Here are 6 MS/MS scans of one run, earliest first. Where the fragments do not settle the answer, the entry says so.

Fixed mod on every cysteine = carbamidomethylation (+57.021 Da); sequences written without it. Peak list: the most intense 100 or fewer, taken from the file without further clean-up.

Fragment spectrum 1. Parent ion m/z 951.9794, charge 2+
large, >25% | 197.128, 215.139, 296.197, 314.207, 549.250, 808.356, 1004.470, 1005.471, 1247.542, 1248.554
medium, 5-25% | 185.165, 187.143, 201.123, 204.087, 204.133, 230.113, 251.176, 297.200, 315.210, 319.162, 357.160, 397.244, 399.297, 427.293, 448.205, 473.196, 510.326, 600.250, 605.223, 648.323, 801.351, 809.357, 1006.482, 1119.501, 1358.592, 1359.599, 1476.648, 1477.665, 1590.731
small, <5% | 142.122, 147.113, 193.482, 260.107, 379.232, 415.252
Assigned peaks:
147.113  y1
204.133  y2
319.162  y3
448.205  y4
549.250  y5
648.323  y6
808.356  y7
1004.470  y9
1119.501  y10
1247.542  y12
1476.648  y14
215.139  b2
314.207  b3
427.293  b4
1358.592  y13-NH3
197.128  b2-H2O
296.197  b3-H2O
510.326  b5-H2O
187.143  a2
399.297  a4
201.123  internal TV
230.113  internal TQ
260.107  internal VC
357.160  internal PVC
415.252  internal TVIT
297.200  b3-H2O M+1
315.210  b3 M+1
809.357  y7 M+1
1005.471  y9 M+1
1006.482  y9 M+2
1248.554  y12 M+1
1359.599  y13-NH3 M+1
Candidate sequences: {"ITVITQGADPVCVTEDGK": "near certain, 99%"}
Precursor error: +2.0 ppm
Bond coverage: 13 of 17
Source protein: Adenosine kinase (LOC100780391, C6T7F3)
Stretches of unproven order: I1-T2, T5-Q6, G7-A8, P10-V11

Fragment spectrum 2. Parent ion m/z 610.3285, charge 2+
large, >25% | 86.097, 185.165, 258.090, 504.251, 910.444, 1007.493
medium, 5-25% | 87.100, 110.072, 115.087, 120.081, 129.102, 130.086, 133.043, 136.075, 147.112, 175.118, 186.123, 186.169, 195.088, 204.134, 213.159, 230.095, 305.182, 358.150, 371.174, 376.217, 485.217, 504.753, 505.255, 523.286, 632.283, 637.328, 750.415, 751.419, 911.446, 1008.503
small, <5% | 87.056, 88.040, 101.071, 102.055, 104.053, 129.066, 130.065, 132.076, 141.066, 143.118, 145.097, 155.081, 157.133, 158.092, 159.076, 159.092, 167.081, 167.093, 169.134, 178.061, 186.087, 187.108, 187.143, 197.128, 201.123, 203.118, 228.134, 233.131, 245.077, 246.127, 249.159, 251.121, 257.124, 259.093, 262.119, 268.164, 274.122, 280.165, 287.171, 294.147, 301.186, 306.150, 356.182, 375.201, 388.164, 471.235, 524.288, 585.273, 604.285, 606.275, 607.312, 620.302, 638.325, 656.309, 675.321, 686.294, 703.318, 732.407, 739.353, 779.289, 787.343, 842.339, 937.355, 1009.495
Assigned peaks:
147.112  y1
204.134  y2
305.182  y3
376.217  y4
523.286  y5
637.328  y6
750.415  y7
910.444  y8
1007.493  y9
504.251  y9^2
213.159  b2
129.102  y1-H2O
130.086  y1-NH3
186.123  y2-H2O
187.108  y2-NH3
287.171  y3-H2O
620.302  y6-NH3
732.407  y7-H2O
185.165  a2
141.066  internal TG-H2O
159.076  internal TG
228.134  internal LN
230.095  internal PC-CO
246.127  internal CL-CO
258.090  internal PC
262.119  internal NF
274.122  internal CL
371.174  internal IPC
375.201  internal LNF
388.164  internal CLN
485.217  internal PCLN
632.283  internal PCLNF
703.318  internal PCLNFA
86.097  L/I immonium
87.056  N immonium
120.081  F immonium
133.043  C(cam) immonium
87.100  L/I immonium M+1
186.169  a2 M+1
259.093  internal PC M+1
504.753  y9^2 M+1
505.255  y9^2 M+2
524.288  y5 M+1
751.419  y7 M+1
911.446  y8 M+1
1008.503  y9 M+1
Candidate sequences: {"VIPCLNFATGK": "near certain, 99%"}
Precursor error: -0.5 ppm
Bond coverage: 9 of 10
Stretches of unproven order: V1-I2

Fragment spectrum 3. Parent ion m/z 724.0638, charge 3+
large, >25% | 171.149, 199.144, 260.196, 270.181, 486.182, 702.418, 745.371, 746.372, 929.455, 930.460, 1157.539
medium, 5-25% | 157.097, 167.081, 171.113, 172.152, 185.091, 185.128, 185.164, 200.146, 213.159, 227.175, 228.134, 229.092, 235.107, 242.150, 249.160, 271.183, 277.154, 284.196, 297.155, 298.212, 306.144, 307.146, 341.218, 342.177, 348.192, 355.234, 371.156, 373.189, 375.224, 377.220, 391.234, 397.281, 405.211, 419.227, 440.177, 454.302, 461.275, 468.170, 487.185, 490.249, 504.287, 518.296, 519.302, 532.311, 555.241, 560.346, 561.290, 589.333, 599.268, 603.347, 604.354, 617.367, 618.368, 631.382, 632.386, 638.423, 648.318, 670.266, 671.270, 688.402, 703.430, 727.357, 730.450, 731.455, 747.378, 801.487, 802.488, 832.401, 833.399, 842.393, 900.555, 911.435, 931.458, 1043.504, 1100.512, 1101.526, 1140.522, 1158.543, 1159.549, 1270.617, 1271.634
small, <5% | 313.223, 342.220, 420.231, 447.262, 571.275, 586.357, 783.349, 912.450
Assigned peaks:
260.196  y2
375.224  y3
490.249  y4
561.290  y5
648.318  y6
745.371  y7
373.189  y7^2
832.401  y8
929.455  y9
1043.504  y10
1100.512  y11
1157.539  y12
1270.617  y13
199.144  b2
270.181  b3
341.218  b4
504.287  b5
617.367  b6
730.450  b7
801.487  b8
900.555  b9
727.357  y7-H2O
911.435  y9-H2O
1140.522  y12-NH3
171.149  a2
313.223  a4
157.097  internal PS-CO
167.081  internal PS-H2O
171.113  internal VA
185.091  internal PS
185.128  internal LA
185.164  internal VL-CO
213.159  internal VL
227.175  internal LL
228.134  internal LGG
229.092  internal GGN
235.107  internal AY
242.150  internal VAA
249.160  internal YL-CO
277.154  internal YL
284.196  internal LAV
298.212  internal LLA
306.144  internal AAY
342.177  internal LGGN
348.192  internal AYL
371.156  internal PSAD
397.281  internal LLAV
405.211  internal VAAY
419.227  internal AAYL
461.275  internal AYLL
486.182  internal PSADD
555.241  internal PSPSAD
599.268  internal PSADDI
172.152  a2 M+1
200.146  b2 M+1
271.183  b3 M+1
307.146  internal AAY M+1
342.220  b4 M+1
420.231  internal AAYL M+1
487.185  internal PSADD M+1
618.368  b6 M+1
731.455  b7 M+1
746.372  y7 M+1
747.378  y7 M+2
802.488  b8 M+1
833.399  y8 M+1
930.460  y9 M+1
931.458  y9 M+2
1158.543  y12 M+1
1159.549  y12 M+2
Candidate sequences: {"VVAAYLLAVLGGNPSPSADDIK": "near certain, 99%"}
Precursor error: +0.7 ppm
Bond coverage: 19 of 21
Stretches of unproven order: I21-K22

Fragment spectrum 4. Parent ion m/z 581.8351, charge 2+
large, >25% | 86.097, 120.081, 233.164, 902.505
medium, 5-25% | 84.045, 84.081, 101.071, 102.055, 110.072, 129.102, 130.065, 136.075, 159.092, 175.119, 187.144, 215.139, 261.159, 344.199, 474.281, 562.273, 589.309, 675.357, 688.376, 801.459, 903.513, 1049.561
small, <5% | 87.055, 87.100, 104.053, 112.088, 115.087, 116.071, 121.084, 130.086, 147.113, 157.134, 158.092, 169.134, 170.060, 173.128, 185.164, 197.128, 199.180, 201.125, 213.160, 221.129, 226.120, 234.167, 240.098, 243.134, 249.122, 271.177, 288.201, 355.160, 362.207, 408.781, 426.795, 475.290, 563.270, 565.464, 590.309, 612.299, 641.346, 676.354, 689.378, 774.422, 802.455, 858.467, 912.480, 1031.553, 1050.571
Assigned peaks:
175.119  y1
288.201  y2
474.281  y3
589.309  y4
688.376  y5
801.459  y6
902.505  y7
261.159  b2
362.207  b3
475.290  b4
158.092  y1-NH3
271.177  y2-NH3
344.199  b3-H2O
233.164  a2
185.164  internal IV-CO
187.144  internal TI-CO
197.128  internal TI-H2O
213.160  internal IV
215.139  internal TI
221.129  internal FT-CO
249.122  internal FT
86.097  L/I immonium
112.088  R-NH3 immonium
120.081  F immonium
159.092  W immonium
87.100  L/I immonium M+1
121.084  F immonium M+1
234.167  a2 M+1
590.309  y4 M+1
689.378  y5 M+1
802.455  y6 M+1
903.513  y7 M+1
Candidate sequences: {"IFTIVDWLR": "near certain, 99%"}
Precursor error: +0.9 ppm
Bond coverage: 7 of 8
Stretches of unproven order: I1-F2
Likely interfering peptide: SGPQELVQQVLSGGWR/3 at m/z 580.97, with y5 562.273, b6 612.299, y6 675.357, y7 774.422

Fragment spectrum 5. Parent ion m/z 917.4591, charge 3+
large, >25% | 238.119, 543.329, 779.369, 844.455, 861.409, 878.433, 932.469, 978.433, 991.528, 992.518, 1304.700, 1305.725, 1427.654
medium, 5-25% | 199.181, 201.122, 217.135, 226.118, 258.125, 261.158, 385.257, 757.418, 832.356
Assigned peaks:
385.257  y3
543.329  y5
757.418  y7
844.455  y8
991.528  y9
1304.700  y12
978.433  b8
832.356  b7-H2O
201.122  internal SI
261.158  internal IF
Candidate sequences: {"DFHTYSVQWNPASIIFSVDGTPIR": "very likely, 90%"}
Precursor error: +2.0 ppm
Bond coverage: 7 of 23
Stretches of unproven order: D1-Q8, W9-A12, S13-I15, V18-D19, G20-T21, P22-R24

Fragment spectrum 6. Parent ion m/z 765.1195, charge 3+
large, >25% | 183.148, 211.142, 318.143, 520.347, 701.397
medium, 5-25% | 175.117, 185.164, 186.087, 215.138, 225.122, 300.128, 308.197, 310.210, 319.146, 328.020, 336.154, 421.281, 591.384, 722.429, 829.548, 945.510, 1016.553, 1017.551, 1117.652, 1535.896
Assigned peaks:
701.397  y7
945.510  y9
1016.553  y10
1535.896  y15
336.154  b3
318.143  b3-H2O
183.148  internal LP-CO
186.087  internal NA
211.142  internal LP
300.128  internal NNA
308.197  internal PPI
310.210  internal PLV
421.281  internal PPIL
520.347  internal PPILV
591.384  internal PPILVA
319.146  b3-H2O M+1
1017.551  y10 M+1
Candidate sequences: {"ATYLPLVPPILVAMLNNAAAIK": "toss-up, 60%"}

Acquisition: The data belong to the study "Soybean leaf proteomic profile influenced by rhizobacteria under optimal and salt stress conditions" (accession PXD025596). Organism(s): Glycine max. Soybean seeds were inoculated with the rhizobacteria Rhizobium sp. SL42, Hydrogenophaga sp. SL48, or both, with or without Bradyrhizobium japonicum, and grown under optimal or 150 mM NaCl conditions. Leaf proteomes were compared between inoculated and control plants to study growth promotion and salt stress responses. Experimental condition: material: leaf; setting: growth chamber, vermiculite; time: 28 days after planting. The proteins underwent trypsin digestion. Instrument used: Q Exactive HF.